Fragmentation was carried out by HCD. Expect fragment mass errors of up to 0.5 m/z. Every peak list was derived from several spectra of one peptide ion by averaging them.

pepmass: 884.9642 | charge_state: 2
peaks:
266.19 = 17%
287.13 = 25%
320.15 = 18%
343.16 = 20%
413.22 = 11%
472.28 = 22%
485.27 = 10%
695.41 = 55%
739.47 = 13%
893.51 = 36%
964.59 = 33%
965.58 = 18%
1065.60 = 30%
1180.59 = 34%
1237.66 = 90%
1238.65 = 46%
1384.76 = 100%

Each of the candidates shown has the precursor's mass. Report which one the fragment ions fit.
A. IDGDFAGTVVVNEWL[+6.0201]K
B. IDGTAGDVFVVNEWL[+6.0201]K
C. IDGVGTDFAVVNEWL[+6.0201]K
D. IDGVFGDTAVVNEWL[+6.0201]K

Choice D (IDGVFGDTAVVNEWL[+6.0201]K). b and y ions matched to peaks: 3 for A, 3 for B, 5 for C and 8 for D.

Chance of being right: 99%
Fragment ions:
| m/z | ion |
|---|---|
| 266.19 | y2 |
| 695.41 | y5 |
| 893.51 | y7 |
| 964.59 | y8 |
| 1065.60 | y9 |
| 1180.59 | y10 |
| 1237.66 | y11 |
| 1384.76 | y12 |
| 965.58 | y8 M+1 |
| 1238.65 | y11 M+1 |